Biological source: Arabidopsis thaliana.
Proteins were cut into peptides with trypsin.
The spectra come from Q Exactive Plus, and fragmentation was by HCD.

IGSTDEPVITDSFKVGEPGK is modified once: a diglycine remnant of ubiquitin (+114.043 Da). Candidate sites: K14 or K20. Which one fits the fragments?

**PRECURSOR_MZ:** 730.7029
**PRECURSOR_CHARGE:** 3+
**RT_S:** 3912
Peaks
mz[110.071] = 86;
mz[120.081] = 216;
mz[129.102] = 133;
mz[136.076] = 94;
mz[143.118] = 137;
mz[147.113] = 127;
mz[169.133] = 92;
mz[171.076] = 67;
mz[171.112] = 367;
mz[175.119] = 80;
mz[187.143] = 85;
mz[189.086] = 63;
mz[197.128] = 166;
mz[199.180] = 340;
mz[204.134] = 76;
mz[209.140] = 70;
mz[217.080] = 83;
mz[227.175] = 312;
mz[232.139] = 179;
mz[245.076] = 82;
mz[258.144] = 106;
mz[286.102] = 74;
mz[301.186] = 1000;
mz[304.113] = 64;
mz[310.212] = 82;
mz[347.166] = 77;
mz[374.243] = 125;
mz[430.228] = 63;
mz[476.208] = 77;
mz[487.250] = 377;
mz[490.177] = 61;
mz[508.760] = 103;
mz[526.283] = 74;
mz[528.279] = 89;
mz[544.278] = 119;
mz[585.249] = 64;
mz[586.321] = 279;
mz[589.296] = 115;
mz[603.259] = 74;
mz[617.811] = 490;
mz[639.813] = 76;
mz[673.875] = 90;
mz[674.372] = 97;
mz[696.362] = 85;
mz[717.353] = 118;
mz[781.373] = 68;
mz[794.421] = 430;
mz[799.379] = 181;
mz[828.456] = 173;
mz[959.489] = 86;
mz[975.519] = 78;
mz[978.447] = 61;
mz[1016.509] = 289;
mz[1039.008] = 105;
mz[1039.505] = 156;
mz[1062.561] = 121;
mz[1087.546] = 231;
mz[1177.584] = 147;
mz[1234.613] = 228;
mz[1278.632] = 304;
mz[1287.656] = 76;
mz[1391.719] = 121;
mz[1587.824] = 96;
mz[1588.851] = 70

When tested against y3 at 301.186, y5 at 487.250 and y6 at 586.321, the placement at K14 holds and the placement at K20 does not. Modification site K14, peptide IGSTDEPVITDSFK(gg)VGEPGK.

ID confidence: confident, 99%
Assignments: 120.081 (F immonium); 129.102 (y1-H2O); 143.118 (a2); 147.113 (y1); 169.133 (internal PV-CO); 171.076 (internal ST-H2O); 171.112 (b2); 189.086 (internal ST); 197.128 (internal PV); 204.134 (y2); 217.080 (internal TD); 245.076 (internal DE); 258.144 (b3); 286.102 (internal STD-H2O); 301.186 (y3); 304.113 (internal STD); 310.212 (internal PVI); 430.228 (y4); 487.250 (y5); 526.283 (internal PVITD); 528.279 (internal K(gg)VGE); 585.249 (b6-H2O); 586.321 (y6); 589.296 (y10++); 603.259 (b6); 639.813 (y11++); 696.362 (y12++); 781.373 (b8-H2O); 794.421 (y14++); 799.379 (b8); 828.456 (y7); 975.519 (y8); 1039.008 (y19++); 1039.505 (y19++ 13C); 1062.561 (y9); 1177.584 (y10); 1278.632 (y11); 1391.719 (y12); 1587.824 (y14)